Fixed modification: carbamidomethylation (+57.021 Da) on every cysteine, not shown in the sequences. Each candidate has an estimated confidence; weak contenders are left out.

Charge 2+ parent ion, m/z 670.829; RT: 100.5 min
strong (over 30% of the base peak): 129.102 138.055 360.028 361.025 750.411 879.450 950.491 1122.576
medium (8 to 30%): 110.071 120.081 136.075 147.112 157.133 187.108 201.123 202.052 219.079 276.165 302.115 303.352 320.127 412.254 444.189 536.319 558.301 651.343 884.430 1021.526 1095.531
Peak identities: [(120.081, "imm(F)"), (219.079, "b2"), (276.165, "y2"), (302.115, "b3-H2O"), (320.127, "b3"), (444.189, "b5-H2O"), (536.319, "y4"), (651.343, "y5"), (750.411, "y6"), (879.450, "y7"), (950.491, "y8"), (1021.526, "y9"), (1122.576, "y10")]
Top hit: AM(+15.99)TAAEVDFLTR [highly likely]; else AM(+15.99)TAAEVDFITR [less likely]
The sequence fits with Ile and with Leu.
Formula: C57H93N15O20S | Theoretical neutral mass: 1339.6442 Da | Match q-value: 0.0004 | Order not shown by the fragments: A1-M2, F9-L10, T11-R12

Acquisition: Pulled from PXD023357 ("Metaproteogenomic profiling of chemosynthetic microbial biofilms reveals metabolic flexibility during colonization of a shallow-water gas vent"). The proteins underwent trypsin digestion.